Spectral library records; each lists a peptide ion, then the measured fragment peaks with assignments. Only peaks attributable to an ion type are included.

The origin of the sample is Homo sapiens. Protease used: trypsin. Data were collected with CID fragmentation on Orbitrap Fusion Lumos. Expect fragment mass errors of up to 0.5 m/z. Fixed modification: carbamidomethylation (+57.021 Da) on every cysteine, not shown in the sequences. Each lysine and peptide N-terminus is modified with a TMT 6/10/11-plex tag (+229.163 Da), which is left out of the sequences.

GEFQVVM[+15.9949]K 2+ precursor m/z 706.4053
BEGIN PEAKS
- 674.52  100.0 <b4-NH3+>
- 697.66  2.2 <prec-H2O++>
- 889.57  1.5 <b6+>
- 790.51  1.5 <b5+>
- 376.36  1.3 <y1+>
- 416.33  1.1 <b2+>
- 622.48  1.0 <y3+>
END PEAKS
Assignment confidence: 0.99

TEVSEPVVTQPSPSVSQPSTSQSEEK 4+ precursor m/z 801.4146
BEGIN PEAKS
- 952.50  100.0 <y16++>
- 536.03  56.1 <b8++>
- 611.57  43.7 <y9++>
- 586.59  38.2 <b9++>
- 775.45  34.5 <b5+>
- 943.72  29.2 <y16-H2O++>
- 971.65  22.9 <b7+>
- 486.47  17.2 <b7++>
- 650.62  17.0 <b10++>
- 1070.63  16.9 <b8+>
- 1299.77  15.3 <b10+>
- 721.46  14.0 <y4+>
- 972.63  13.6 <b7+ 13C>
- 505.36  13.1 <y2+>
- 776.45  11.5 <b5+ 13C>
- 1300.74  10.7 <b10+ 13C>
- 1071.67  10.6 <b8+ 13C>
- 376.32  8.3 <y1+>
- 634.44  8.3 <y3+>
- 1067.22  7.0 <y18++>
- 860.51  6.7 <y14++>
- 1221.79  6.7 <y9+>
- 849.46  4.7 <y5+>
- 722.38  4.5 <y4+ 13C>
- 1171.71  4.4 <b9+>
- 936.56  4.2 <y6+>
- 559.31  3.5 <b3+>
- 982.60  3.4 <b17-H2O++>
END PEAKS
Assignment confidence: 0.99

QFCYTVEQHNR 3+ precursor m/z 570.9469
BEGIN PEAKS
- 683.37  100.0 <y5+>
- 665.40  64.5 <b3+>
- 456.31  58.7 <b5-H2O++>
- 565.09  47.4 <prec-H2O+++>
- 782.48  45.2 <y6+>
- 554.32  45.0 <y4+>
- 465.27  40.7 <b5++>
- 426.30  35.7 <y3+>
- 828.49  34.1 <b4+>
- 911.52  31.6 <b5-H2O+>
- 883.51  30.1 <y7+>
- 929.51  29.5 <b5+>
- 442.31  23.8 <y7++>
- 487.41  22.2 <b2-H2O+>
- 333.27  22.0 <y5-H2O++ or b3++>
- 289.17  18.8 <y2+>
- 711.91  17.3 <b9++>
- 1028.57  16.2 <b6+>
- 391.78  16.0 <y6++>
- 769.02  15.3 <b10++>
- 666.38  12.0 <b3+ 13C>
- 358.27  10.4 <b1+>
- 1157.62  8.7 <b7+>
- 684.44  8.2 <y5+ 13C>
- 523.92  7.8 <y8++>
- 1285.78  6.9 <b8+>
- 668.37  6.8 <y10-H2O++>
- 342.23  6.7 <y5++>
- 783.41  6.4 <y6+ 13C>
- 537.38  6.3 <y4-NH3+>
- 765.46  6.1 <y6-NH3+>
END PEAKS
Assignment confidence: 0.99

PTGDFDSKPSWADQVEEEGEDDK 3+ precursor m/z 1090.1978
BEGIN PEAKS
- 1204.58  100.0 <y17++>
- 862.50  72.0 <b6+>
- 932.02  55.9 <b13++>
- 1335.60  44.0 <y19++>
- 1045.99  34.2 <b15++>
- 1239.58  32.4 <b18++>
- 1389.78  31.1 <b21++>
- 996.37  30.2 <b14++>
- 863.51  28.2 <b6+ 13C>
- 600.40  27.8 <b4+>
- 1406.79  26.0 <y10+>
- 376.31  23.9 <y1+>
- 654.17  21.9 <b8++>
- 792.47  21.2 <y5+>
- 491.35  19.3 <y2+>
- 1407.76  19.0 <y10+ 13C>
- 1179.59  17.5 <y8+>
- 839.37  16.6 <b11++>
- 1963.98  14.9 <y15+ 13C>
- 1962.97  14.3 <y15+>
- 921.60  13.6 <y6+>
- 874.69  13.3 <b12++>
- 1050.59  13.1 <y7+>
- 1332.61  12.5 <b20++>
- 1278.73  12.5 <y9+>
- 1180.67  12.2 <y8+ 13C>
- 1306.83  11.8 <b8+>
- 1421.63  10.5 <y21++>
- 1279.70  9.8 <y9+ 13C>
- 1161.65  8.6 <y8-H2O+>
- 1160.92  7.4 <y16++>
- 1032.56  7.4 <y7-H2O+>
- 793.51  6.9 <y5+ 13C>
- 1051.65  6.8 <y7+ 13C>
- 606.38  6.7 <y3+>
- 746.27  6.5 <b10++>
- 1174.54  6.2 <b17++>
- 1307.80  6.1 <b8+ 13C>
- 601.52  6.1 <b4+ 13C>
END PEAKS
Assignment confidence: 0.99

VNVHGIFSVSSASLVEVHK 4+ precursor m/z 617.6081
BEGIN PEAKS
- 810.36  100.0 <y13++>
- 600.15  93.5 <y9++>
- 368.91  87.0 <b5++>
- 425.46  60.3 <b6++>
- 542.51  47.9 <b3+ or b8++>
- 513.42  47.1 <y2+>
- 583.17  42.1 <b9-H2O++>
- 643.37  40.5 <y10++>
- 376.38  29.6 <y1+>
- 340.40  27.1 <b4++>
- 736.47  26.7 <b5+ or y12++>
- 928.84  20.8 <b16++>
- 741.56  16.1 <y4+>
- 758.10  14.0 <b13++>
- 692.89  13.8 <y11++>
- 556.57  11.7 <y8++>
- 635.53  11.1 <b10++>
- 679.50  11.1 <b4+>
- 477.56  10.5 <y6++>
- 814.81  9.7 <b14++>
- 257.24  9.5 <y2++>
- 840.64  8.5 <y5+>
- 742.53  8.3 <y4+ 13C>
- 612.44  7.2 <y3+>
- 306.84  6.8 <y3++>
- 377.30  6.3 <y1+ 13C>
- 895.03  6.0 <y15++>
- 420.86  5.9 <y5++>
- 727.51  5.8 <y12-H2O++>
END PEAKS
Assignment confidence: 0.99